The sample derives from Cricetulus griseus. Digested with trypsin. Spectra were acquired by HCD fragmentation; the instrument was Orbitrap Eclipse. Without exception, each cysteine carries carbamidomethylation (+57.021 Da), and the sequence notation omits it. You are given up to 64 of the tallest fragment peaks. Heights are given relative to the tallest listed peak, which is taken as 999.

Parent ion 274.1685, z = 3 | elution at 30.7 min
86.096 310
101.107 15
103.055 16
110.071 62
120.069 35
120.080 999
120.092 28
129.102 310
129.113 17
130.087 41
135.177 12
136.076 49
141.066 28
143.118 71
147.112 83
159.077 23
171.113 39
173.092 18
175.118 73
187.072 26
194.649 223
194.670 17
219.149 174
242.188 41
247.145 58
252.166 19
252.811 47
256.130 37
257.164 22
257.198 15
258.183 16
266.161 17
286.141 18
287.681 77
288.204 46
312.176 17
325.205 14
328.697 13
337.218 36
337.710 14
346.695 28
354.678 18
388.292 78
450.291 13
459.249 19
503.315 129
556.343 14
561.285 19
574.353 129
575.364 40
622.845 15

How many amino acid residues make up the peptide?
Number of residues: 7.

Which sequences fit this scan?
{"FVADLKK": "near certain, 99%"}

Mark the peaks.
ion	m/z
y1	147.11
y3	388.29
y3²⁺	194.65
y4	503.32
y4²⁺	252.17
y5	574.35
y5²⁺	287.68
y6²⁺	337.22
b2	247.15
y1-H2O	129.10
y1-NH3	130.09
y2-H2O	257.20
y2-NH3	258.18
y5-H2O	556.34
b6-H2O²⁺	328.70
a2	219.15
internal VA-CO	143.12
internal AD-CO	159.08
internal VA	171.11
internal AD	187.07
internal LK	242.19
internal VAD	286.14
immonium L/I	86.10
immonium K	101.11
immonium F	120.08